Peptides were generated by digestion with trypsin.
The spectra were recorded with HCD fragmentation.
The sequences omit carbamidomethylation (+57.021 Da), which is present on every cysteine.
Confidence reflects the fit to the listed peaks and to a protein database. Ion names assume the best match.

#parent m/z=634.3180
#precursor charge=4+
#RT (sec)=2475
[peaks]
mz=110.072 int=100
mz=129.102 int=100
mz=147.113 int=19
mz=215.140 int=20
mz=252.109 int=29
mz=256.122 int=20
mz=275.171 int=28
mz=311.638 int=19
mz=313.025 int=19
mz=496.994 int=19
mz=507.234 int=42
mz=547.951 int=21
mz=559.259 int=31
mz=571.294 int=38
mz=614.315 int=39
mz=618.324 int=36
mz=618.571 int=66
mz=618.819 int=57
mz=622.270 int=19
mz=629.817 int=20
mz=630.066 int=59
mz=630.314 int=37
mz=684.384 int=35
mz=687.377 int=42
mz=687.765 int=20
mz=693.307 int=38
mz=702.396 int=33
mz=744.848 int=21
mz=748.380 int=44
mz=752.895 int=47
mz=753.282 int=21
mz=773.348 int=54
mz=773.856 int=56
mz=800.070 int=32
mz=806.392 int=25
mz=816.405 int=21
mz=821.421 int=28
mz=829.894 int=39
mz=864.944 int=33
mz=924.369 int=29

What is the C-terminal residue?
Arginine, written R.

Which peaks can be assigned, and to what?
  507.234 y4
  748.380 y6 +IQ
  752.895 y13++
  821.421 y14++ +H
  547.951 y14+++
  864.944 y15++ +S
  252.109 b2 +HN
  622.270 b5 +NQQ
  311.638 b5++
  693.307 b6 +A
  806.392 b7 +L
  559.259 b10++ +SHS
  744.848 b13++ +IEE
  773.348 b14++ +G
  829.894 b15++ +L
  571.294 y5-CH4SO
  684.384 y6-CH4SO
  629.817 precursor-H2O++++
  630.066 precursor-NH3++++
  110.072 imm(H)
  630.314 precursor-NH3++++ 13C
  773.856 b14++ 13C

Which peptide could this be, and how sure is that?
HNNQQALSHSIEEGLKIQAM[+15.9949]NR (almost certain)

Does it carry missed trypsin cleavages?
1, on the C-terminal side of K16.

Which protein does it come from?
E3 ubiquitin-protein ligase RING2 (RNF2, Q99496), residues 134 to 155.

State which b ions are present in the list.
b2, b5, b6, b7, b10, b13, b14 and b15.

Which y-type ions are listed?
y4, y6, y13, y14 and y15.